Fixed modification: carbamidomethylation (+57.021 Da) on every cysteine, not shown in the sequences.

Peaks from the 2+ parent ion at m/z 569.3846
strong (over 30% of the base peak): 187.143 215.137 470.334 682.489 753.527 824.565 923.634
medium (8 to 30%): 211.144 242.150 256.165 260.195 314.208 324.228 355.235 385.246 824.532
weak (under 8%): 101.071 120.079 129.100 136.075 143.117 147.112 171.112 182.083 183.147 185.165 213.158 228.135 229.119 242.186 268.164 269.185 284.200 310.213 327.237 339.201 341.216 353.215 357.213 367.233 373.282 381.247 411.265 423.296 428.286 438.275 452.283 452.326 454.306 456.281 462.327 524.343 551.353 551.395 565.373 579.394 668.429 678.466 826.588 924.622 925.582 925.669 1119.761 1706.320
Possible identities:
* TLVAALVPIIK [99%]
Monoisotopic mass: 1136.7533 Da; Precursor error: +1.2 ppm; Bonds covered: 8 of 10; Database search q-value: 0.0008; Source protein: Globin-3 (GLOBIN3, A0A095C2T8); Species: Schistosoma haematobium; Residues the ladder does not order: T1-L2, L6-V7
Fragment matches: 143.117 VA-CO internal, 147.112 y1, 171.112 VA internal, 187.143 a2, 211.144 PI internal, 215.137 b2, 242.150 VAA internal, 242.186 y2-H2O, 256.165 AAL internal, 260.195 y2, 284.200 LVA internal, 310.213 LVP internal, 314.208 b3, 324.228 PII internal, 355.235 LVAA internal, 367.233 b4-H2O, 373.282 y3, 385.246 b4, 423.296 LVPI internal, 428.286 a5, 438.275 b5-H2O, 452.326 y4-H2O, 456.281 b5, 462.327 y9 2+, 470.334 y4, 551.353 b6-H2O, 668.429 b7, 682.489 y6, 753.527 y7, 824.565 y8, 923.634 y9

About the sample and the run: The analysed material came from Schistosoma haematobium. The sample: strain: Egyptian strain. Digestion protease: trypsin. Tandem mass spectra were obtained on TripleTOF 5600.